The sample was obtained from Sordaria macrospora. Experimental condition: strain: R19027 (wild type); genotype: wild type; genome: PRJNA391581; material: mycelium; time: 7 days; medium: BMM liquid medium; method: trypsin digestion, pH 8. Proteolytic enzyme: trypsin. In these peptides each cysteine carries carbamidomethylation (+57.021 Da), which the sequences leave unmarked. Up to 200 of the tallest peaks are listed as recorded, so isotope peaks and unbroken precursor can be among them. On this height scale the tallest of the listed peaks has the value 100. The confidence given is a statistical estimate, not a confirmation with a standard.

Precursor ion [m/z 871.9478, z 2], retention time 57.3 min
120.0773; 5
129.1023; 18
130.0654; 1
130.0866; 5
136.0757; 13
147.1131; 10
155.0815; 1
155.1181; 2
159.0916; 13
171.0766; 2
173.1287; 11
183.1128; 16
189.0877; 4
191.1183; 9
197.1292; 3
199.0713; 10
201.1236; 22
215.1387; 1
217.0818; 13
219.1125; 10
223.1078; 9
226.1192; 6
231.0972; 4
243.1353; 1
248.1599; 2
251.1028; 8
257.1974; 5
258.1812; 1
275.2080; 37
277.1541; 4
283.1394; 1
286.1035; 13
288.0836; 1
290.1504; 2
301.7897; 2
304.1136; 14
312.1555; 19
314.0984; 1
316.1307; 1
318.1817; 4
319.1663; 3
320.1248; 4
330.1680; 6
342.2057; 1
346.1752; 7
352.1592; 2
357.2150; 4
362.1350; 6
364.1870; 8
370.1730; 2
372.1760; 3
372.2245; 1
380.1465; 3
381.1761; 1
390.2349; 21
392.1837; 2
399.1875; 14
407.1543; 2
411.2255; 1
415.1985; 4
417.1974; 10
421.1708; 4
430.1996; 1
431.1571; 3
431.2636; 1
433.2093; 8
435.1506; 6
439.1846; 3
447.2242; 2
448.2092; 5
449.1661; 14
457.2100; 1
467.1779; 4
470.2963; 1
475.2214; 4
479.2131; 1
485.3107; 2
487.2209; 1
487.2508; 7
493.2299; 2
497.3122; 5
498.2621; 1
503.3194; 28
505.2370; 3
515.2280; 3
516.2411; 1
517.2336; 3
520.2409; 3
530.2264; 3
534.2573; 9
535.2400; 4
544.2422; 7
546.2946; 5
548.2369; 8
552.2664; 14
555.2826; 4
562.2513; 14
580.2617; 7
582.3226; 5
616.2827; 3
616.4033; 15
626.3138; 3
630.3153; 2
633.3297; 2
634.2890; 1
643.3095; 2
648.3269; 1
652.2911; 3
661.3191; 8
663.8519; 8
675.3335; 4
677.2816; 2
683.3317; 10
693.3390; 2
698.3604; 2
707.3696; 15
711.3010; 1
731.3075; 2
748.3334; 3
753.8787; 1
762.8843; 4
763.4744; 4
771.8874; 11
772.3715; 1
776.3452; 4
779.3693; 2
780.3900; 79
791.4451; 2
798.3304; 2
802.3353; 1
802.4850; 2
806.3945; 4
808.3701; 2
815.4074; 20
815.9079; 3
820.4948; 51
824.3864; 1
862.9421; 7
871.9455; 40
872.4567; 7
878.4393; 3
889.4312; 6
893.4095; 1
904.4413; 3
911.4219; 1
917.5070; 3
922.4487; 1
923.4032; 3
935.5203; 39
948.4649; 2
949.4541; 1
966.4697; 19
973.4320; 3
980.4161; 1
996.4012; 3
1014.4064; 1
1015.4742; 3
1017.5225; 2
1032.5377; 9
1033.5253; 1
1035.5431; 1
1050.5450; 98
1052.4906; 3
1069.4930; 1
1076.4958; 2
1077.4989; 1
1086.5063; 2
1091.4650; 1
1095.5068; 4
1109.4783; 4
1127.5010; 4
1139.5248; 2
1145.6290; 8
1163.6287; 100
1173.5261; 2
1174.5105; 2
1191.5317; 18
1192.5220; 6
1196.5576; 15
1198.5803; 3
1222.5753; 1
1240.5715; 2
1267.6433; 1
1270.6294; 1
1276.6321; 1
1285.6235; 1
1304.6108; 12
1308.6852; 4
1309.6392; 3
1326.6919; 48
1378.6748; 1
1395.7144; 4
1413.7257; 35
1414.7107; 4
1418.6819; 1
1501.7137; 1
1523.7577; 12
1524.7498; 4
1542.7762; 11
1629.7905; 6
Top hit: LSESYLDDGFILDKK
How sure: confident, 99%
PTMs: none | Calculated mass: 1741.8774 Da | Precursor error: +2.1 ppm | Bond coverage: 14 of 14 | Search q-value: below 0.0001 | Species: Sordaria macrospora | Order taken from the database: none
Ion assignments: 129.1023: y1-H2O | 130.0866: y1-NH3 | 136.0757: imm(Y) | 147.1131: y1 | 173.1287: a2 | 183.1128: b2-H2O | 189.0877: SE-CO internal | 199.0713: SE-H2O internal | 201.1236: b2 | 217.0818: SE internal | 223.1078: SY-CO internal | 251.1028: SY internal | 257.1974: y2-H2O | 258.1812: y2-NH3 | 275.2080: y2 | 277.1541: YL internal | 286.1035: SES-H2O internal | 288.0836: DDG internal | 304.1136: SES internal | 312.1555: b3-H2O | 318.1817: GFI internal | 320.1248: DGF internal | 330.1680: b3 | 342.2057: ILD internal | 346.1752: SYL-H2O internal | 357.2150: LDK internal | 362.1350: ESY-H2O internal | 364.1870: SYL internal | 372.2245: y3-H2O | 380.1465: ESY internal | 390.2349: y3 | 392.1837: YLD internal | 399.1875: b4-H2O | 417.1974: b4 | 431.2636: GFIL internal | 433.2093: DGFI internal | 435.1506: DDGF internal | 467.1779: SESY internal | 470.2963: ILDK internal | 479.2131: SYLD internal | 485.3107: y4-H2O | 493.2299: ESYL internal | 503.3194: y4 | 552.2664: a5 | 562.2513: b5-H2O | 580.2617: b5 | 582.3226: y10++ | 616.4033: y5 | 663.8519: y11++ | 675.3335: b6-H2O | 693.3390: b6 | 698.3604: y12-H2O++ | 707.3696: y12++ | 762.8843: y13-H2O++ | 763.4744: y6 | 771.8874: y13++ | 802.4850: y7-H2O | 806.3945: y14-H2O++ | 808.3701: b7 | 815.4074: y14++ | 815.9079: y14++ iso1 | 820.4948: y7 | 862.9421: prec-H2O++ | 871.9455: prec++ | 917.5070: y8-H2O | 923.4032: b8 | 935.5203: y8 | 980.4161: b9 | 1032.5377: y9-H2O | 1033.5253: y9-NH3 | 1050.5450: y9 | 1109.4783: b10-H2O | 1127.5010: b10 | 1145.6290: y10-H2O | 1163.6287: y10 | 1222.5753: b11-H2O | 1240.5715: b11 | 1308.6852: y11-H2O | 1326.6919: y11 | 1395.7144: y12-H2O | 1413.7257: y12 | 1542.7762: y13 | 1629.7905: y14